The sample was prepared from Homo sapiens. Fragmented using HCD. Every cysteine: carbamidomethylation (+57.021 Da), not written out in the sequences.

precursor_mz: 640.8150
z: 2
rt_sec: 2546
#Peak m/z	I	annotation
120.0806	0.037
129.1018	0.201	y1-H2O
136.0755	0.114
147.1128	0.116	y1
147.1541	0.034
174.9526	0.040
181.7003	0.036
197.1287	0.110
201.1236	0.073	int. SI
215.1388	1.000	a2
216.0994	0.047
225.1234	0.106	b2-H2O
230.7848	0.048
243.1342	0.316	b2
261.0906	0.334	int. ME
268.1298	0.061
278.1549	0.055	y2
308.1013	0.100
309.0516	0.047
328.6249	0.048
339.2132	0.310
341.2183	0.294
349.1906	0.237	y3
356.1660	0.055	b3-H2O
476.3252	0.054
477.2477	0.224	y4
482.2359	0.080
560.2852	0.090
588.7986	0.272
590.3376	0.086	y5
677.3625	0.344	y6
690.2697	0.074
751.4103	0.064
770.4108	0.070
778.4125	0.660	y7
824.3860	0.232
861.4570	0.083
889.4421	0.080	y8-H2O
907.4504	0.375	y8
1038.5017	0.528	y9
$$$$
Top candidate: EIMETSIQAMK - 99%
Molecular formula: C53H93N13O19S2
Calculated mass: 1279.6152 Da
Source protein: Thyroid peroxidase (TPO, P07202)
Protein positions: 92-102
Taxon: Homo sapiens
Observed mass: 1279.615 Da
Order taken from the database: E1-I2